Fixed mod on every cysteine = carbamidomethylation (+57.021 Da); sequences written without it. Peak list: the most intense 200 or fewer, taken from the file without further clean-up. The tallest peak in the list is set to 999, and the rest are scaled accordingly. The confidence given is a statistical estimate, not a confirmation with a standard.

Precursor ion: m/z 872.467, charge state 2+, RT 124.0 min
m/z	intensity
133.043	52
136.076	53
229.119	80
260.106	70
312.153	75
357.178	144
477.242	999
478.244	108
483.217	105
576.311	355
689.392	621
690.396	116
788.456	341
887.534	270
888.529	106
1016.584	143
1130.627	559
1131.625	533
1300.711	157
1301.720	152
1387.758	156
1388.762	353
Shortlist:
- LDQSGINEVVLVGGSTR: very strong
Elemental formula: C73H126N22O27
Matched intensity: 87%
Bond coverage: 10 of 16
Protein: Chaperone protein dnaK (dnaK, A0T0X1)
Position in protein: 324-340
Interpreted peaks:
* 477.242 = y5
* 689.392 = y7
* 1130.627 = y11
* 1131.625 = y11+i
* 576.311 = y6
* 788.456 = y8
* 887.534 = y9
* 1300.711 = y13
* 1387.758 = y14
* 1301.720 = y13+i
* 357.178 = b3
* 1016.584 = y10
* 690.396 = y7+i
* 478.244 = y5+i
* 483.217 = b5-H2O
* 229.119 = b2

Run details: Conditions of this sample: organism: Thalassiosira pseudonana; strain: CCMP1335; material: whole cells; treatment: zinc added (no cobalt); time: log phase; medium: EDTA-buffered trace metal seawater medium. Proteins were cut into peptides with trypsin. Instrument used: Q Exactive.